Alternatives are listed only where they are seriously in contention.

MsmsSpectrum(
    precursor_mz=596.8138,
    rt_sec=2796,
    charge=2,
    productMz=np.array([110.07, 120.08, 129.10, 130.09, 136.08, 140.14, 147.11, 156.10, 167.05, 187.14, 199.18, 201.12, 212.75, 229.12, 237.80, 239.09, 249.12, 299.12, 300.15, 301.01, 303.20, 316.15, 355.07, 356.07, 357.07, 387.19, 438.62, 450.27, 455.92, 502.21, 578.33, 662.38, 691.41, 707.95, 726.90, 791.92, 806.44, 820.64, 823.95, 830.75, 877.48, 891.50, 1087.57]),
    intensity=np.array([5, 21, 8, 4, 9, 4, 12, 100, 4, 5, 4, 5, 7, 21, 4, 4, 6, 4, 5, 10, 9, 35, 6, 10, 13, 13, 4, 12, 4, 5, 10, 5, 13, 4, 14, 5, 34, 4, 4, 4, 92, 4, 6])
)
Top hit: DK[Lactyl]ADLQFGVK
Assignment confidence: 0.90
Theoretical neutral mass: 1191.6136 Da | Share of listed intensity explained: 55% | Cleavages seen: 7 of 9 | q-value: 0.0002 | From protein: Pyruvate kinase (LOC113205339, A0A6J1S674) | Precursor neutral mass: 1191.613 Da | Order not fixed by the main ion series: D1-K2, G8-V9
What each peak is:
120.08  immonium F
129.10  y1-H2O
130.09  y1-NH3
147.11  y1
201.12  int(DL-CO)
229.12  int(DL)
299.12  b2-NH3
300.15  int(ADL)
303.20  y3
316.15  b2
387.19  b3
450.27  y4
502.21  b4
578.33  y5
691.41  y6
806.44  y7
877.48  y8

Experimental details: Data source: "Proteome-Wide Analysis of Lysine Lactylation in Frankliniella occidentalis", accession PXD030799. The sample was prepared from Frankliniella sp. BIOUG14947-G11. Sample details: material: whole insect; extract: anti-lactyllysine immunoaffinity enrichment. Proteins were subjected to digestion with trypsin. Fragmentation: HCD; instrument: Q Exactive HF.